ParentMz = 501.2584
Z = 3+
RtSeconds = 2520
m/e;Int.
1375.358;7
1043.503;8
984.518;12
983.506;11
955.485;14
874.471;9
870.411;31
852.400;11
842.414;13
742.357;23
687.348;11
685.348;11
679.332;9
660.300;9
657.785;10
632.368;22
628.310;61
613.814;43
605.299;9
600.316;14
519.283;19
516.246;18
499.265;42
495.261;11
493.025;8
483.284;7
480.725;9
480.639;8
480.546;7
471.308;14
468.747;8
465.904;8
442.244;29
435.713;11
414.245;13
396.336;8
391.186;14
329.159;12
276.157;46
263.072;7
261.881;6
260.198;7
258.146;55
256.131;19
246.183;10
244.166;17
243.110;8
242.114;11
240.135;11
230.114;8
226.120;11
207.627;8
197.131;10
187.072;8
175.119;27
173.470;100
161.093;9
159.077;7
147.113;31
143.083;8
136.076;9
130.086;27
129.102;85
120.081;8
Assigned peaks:
y1 +K 147.113
y2 +E 276.157
y3 +D 391.186
y4 +K 519.283
y5 +I 632.368
y7 +NQ 874.471
b3 +[Formyl]-RGS 329.159
b4 +I 442.244
b5 +G 499.265
b6 +E 628.310
b7 +N 742.357
b8 +Q 870.411
b8²⁺ 435.713
b9 +I 983.506
b11²⁺ +KD 613.814
y1-H2O 129.102
y1-NH3 130.086
y2-H2O 258.146
y9-NH3 1043.503
b8-H2O 852.400
b11-NH3²⁺ 605.299
a6 600.316
a8 842.414
prec-H2O³⁺ 495.261
internal GE-CO 159.077
internal GE 187.072
internal NQ 243.110
b9 iso1 984.518
Candidates, best first: {"[Formyl]-RGSIGENQIKDEK": "moderate", "RGS[Formyl]IGENQIKDEK": "very weak"}
The fragments leave the site open.
From protein: Isoform 4 of Caldesmon (CALD1, Q05682-4)

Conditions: Organism: Homo sapiens. Conditions of this sample: material: immortalized podocytes, streptavidin pulldown; treatment: BioID bait Rac1; genotype: wild type. Digestion of the proteins employed trypsin. MS used: Orbitrap Fusion.